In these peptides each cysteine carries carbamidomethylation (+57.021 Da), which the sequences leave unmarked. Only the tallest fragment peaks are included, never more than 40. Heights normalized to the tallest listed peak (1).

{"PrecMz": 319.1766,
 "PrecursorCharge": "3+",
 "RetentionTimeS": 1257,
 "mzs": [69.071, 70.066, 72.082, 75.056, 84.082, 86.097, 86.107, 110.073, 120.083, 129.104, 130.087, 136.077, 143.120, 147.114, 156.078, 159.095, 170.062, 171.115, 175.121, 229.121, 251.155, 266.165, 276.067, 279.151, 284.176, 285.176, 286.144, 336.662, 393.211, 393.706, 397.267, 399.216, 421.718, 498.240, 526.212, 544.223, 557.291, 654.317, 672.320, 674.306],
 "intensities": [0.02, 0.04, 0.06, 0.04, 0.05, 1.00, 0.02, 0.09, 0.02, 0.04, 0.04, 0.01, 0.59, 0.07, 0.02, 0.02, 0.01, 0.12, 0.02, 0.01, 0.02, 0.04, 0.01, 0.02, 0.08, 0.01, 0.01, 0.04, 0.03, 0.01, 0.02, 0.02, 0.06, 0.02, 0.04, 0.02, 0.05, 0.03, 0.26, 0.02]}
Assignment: LGIDCLHK
ID confidence: firm, 99%
Formula: C41H70N12O12S
Monoisotopic mass: 954.4957 Da
Precursor mass error: +12.8 ppm
Intensity explained: 88%
Residues the ladder does not order: none
Matched peaks: 84.082 [imm(K-NH3)] | 86.097 [imm(L/I)] | 110.073 [imm(H)] | 129.104 [y(1)-H2O] | 130.087 [y(1)-NH3] | 143.120 [a(2)] | 147.114 [y(1)] | 171.115 [b(2)] | 229.121 [int. ID] | 251.155 [int. LH] | 266.165 [y(2)-H2O] | 276.067 [int. DC] | 279.151 [y(4) 2+] | 284.176 [y(2)] | 286.144 [int. GID] | 336.662 [y(5) 2+] | 393.211 [y(6) 2+] | 397.267 [y(3)] | 421.718 [y(7) 2+] | 526.212 [int. DCLH] | 557.291 [y(4)] | 654.317 [y(5)-H2O] | 672.320 [y(5)]

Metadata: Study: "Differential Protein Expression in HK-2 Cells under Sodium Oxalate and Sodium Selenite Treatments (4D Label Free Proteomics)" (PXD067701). Sample species: Homo sapiens. Experimental condition: strain: HK-2; material: cells. Enzyme: trypsin. Spectra were recorded on Q Exactive using HCD fragmentation.